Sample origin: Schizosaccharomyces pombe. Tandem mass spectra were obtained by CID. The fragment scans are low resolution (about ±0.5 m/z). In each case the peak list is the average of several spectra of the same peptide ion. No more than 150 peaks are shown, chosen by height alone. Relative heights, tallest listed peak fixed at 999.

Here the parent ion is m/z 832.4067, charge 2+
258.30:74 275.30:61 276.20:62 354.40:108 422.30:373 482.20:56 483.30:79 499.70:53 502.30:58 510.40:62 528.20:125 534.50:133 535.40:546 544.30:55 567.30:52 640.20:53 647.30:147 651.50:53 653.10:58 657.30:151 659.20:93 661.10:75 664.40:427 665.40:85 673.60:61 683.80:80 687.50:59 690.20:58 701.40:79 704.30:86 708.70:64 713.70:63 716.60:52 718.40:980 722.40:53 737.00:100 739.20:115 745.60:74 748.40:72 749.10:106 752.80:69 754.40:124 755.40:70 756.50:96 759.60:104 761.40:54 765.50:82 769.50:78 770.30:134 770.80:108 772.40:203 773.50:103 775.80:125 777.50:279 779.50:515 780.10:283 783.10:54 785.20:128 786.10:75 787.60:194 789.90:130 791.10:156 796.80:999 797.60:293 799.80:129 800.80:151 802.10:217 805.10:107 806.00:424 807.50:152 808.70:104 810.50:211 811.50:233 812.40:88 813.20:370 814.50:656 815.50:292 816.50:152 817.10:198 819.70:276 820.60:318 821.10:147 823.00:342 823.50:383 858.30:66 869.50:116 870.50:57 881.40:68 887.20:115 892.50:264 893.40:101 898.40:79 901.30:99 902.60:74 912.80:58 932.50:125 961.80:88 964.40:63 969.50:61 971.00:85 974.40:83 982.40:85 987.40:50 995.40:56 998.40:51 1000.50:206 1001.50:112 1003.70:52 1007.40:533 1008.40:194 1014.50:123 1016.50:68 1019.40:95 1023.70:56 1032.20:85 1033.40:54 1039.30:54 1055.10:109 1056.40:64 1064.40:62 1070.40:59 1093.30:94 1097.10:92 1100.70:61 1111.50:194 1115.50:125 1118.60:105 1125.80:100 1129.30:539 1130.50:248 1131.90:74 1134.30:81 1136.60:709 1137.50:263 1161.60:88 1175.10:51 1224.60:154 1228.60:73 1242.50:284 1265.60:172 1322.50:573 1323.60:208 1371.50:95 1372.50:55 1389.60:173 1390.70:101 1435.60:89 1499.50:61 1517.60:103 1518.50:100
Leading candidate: LDLGEEDDLELFQK
Est. probability: 99%
Close rivals: n/a
Theoretical neutral mass: 1662.7988 Da
Explained intensity: 36%
Bonds covered: 11 of 13
Protein match: E3 ubiquitin-protein ligase brl1 (brl1, Q1MTQ0)
What each peak is: 718.40 (y12(2+)); 1136.60 (y9); 1322.50 (y11); 535.40 (y4); 1007.40 (y8); 664.40 (y5); 823.50 (precursor-18(2+)); 422.30 (y3); 1242.50 (b11); 777.50 (y6); 892.50 (y7); 1137.50 (y9 isotope); 1323.60 (y11 isotope); 1000.50 (b9); 772.40 (b7); 1008.40 (y8 isotope); 1111.50 (b10-18); 1389.60 (b12); 1265.60 (y10); 1224.60 (b11-18); 657.30 (b6); 528.20 (b5); 754.40 (b7-18); 1001.50 (b9 isotope); 1118.60 (y9-18); 773.50 (b7 isotope); 1390.70 (b12 isotope); 893.40 (y7 isotope); 1435.60 (y12); 665.40 (y5 isotope); 982.40 (b9-18); 755.40 (b7-18 isotope); 510.40 (b5-18); 275.30 (y2)